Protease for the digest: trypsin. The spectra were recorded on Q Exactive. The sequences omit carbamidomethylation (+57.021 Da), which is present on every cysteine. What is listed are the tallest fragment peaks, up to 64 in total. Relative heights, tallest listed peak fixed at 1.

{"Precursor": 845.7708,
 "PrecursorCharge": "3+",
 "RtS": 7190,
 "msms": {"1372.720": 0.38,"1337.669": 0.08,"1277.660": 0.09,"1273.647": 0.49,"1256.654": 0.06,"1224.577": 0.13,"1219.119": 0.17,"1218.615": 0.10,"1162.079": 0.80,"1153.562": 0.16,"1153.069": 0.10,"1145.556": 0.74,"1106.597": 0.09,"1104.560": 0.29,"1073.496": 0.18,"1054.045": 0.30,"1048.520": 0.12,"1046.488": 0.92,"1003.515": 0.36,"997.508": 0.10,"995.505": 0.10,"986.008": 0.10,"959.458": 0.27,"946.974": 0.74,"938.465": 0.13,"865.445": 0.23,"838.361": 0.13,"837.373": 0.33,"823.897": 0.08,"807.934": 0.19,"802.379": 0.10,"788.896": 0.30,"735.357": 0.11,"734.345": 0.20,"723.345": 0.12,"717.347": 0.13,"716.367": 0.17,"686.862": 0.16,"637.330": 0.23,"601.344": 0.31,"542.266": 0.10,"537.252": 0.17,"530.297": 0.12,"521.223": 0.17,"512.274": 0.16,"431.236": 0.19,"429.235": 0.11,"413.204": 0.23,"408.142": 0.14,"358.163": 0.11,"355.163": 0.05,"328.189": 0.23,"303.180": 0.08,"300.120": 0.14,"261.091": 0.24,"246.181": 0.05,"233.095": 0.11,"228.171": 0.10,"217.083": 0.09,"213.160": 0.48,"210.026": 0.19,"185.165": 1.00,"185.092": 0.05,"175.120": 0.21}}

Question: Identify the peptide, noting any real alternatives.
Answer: VLDTTIYDEIVKVSNEDAVANAR (confidence 99%)

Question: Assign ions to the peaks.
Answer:
mz,ion
185.165,a2
1046.488,y10
1162.079,y21^2+
946.974,y17^2+
1145.556,y11
1273.647,y12
213.160,b2
1372.720,y13
1003.515,b18^2+
601.344,y6
1054.045,y19^2+
1104.560,y20^2+
959.458,y9
328.189,b3
637.330,y12^2+
865.445,y16^2+
175.120,y1
807.934,y15^2+
431.236,y4
1219.119,y22^2+ isotope
521.223,int. IYDE
716.367,y7
1153.562,y21-NH3^2+
512.274,b5-H2O
686.862,y13^2+
408.142,int. YDE
938.465,y17-NH3^2+
358.163,int. DEI
429.235,b4
1218.615,y22^2+
1153.069,y21-H2O^2+
228.171,int. VK
217.083,int. DT

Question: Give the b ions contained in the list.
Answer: b2, b3, b4 and b18.

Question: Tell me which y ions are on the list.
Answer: y1, y4, y6, y7, y9, y10, y11, y12, y13, y15, y16, y17, y19, y20, y21 and y22.